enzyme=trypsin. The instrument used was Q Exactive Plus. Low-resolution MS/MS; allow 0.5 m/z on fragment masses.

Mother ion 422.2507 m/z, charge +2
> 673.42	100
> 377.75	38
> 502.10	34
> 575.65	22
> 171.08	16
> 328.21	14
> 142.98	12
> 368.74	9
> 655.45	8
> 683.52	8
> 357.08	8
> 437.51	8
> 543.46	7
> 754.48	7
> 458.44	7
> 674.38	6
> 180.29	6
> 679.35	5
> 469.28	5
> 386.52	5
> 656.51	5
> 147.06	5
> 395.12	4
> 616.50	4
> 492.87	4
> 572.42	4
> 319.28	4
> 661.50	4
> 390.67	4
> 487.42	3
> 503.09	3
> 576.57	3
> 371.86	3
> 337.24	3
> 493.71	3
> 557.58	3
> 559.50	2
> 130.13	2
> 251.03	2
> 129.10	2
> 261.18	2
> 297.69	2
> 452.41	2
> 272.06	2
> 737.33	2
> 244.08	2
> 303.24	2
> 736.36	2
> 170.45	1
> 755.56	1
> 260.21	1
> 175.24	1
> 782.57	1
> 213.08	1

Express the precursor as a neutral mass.
842.487 Da [(m/z − 1.00728) × 2].

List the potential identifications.
#1 AVTNTPIK	0.99

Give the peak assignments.
y6 = 673.42; y7-H2O++ = 377.75; b2 = 171.08; y6-H2O++ = 328.21; a2 = 142.98; y6-H2O = 655.45; y7-H2O = 754.48; y4 = 458.44; y6 iso1 = 674.38; b7-H2O = 679.35; b5-H2O = 469.28; y1 = 147.06; y5 = 572.42; b5 = 487.42; y1-NH3 = 130.13; y1-H2O = 129.10; y2 = 260.21

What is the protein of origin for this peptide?
Signal recognition particle protein (ffh, P37105), residues 265 to 272.